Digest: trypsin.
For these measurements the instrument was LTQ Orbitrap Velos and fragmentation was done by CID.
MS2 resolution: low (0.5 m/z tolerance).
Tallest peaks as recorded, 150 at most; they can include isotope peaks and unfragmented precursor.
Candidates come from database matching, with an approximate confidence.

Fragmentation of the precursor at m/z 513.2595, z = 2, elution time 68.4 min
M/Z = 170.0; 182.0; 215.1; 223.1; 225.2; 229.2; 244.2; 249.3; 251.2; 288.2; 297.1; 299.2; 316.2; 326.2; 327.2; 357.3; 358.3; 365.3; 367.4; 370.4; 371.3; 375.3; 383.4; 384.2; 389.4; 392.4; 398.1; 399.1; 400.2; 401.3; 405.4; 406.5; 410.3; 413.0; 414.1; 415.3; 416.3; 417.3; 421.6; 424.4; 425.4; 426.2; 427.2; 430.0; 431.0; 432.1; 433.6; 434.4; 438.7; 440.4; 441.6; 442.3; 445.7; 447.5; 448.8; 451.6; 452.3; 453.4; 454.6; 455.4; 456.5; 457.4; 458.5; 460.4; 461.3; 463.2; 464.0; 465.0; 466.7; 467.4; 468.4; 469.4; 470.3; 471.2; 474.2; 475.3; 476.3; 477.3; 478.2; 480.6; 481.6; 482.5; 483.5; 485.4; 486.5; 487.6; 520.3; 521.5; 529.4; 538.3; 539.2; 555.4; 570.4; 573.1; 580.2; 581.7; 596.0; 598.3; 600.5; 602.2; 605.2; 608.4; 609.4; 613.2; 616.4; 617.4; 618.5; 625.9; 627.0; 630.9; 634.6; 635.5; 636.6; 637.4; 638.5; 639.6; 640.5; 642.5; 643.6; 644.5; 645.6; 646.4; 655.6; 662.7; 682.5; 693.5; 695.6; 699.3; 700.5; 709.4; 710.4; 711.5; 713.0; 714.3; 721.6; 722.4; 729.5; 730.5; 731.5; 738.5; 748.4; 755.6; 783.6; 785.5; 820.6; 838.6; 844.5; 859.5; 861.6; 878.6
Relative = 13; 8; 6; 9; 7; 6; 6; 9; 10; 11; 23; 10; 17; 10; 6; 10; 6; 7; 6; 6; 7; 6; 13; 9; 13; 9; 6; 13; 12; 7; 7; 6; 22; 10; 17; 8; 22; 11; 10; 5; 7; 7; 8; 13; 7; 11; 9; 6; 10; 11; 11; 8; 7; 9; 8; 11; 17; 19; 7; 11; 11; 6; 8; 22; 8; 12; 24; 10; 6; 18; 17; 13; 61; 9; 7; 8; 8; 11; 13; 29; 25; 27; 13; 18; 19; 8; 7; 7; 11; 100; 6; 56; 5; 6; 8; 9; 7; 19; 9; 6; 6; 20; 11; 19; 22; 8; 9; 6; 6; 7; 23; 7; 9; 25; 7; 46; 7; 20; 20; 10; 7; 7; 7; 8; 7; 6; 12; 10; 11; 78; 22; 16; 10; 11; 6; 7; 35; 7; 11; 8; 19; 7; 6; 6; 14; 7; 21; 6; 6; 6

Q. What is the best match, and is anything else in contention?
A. STVTVGAIDY, probability 99%

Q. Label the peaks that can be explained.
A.
297.1,y2
410.3,y3
538.3,y5
637.4,y6
738.5,y7
288.2,b3
616.4,b7
729.5,b8
844.5,b9
520.3,y5-H2O
371.3,b4-H2O
470.3,b5-H2O
471.2,b5-H2O 13C
539.2,y5 13C
617.4,b7 13C
638.5,y6 13C
730.5,b8 13C

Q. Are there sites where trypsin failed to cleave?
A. Zero.

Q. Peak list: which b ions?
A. b3, b7, b8 and b9.

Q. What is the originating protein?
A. Cof-type HAD-IIB family hydrolase (mhp475, Q600I0, Mesomycoplasma hyopneumoniae), residues 297 to 306.

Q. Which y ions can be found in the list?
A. y2, y3, y5, y6 and y7.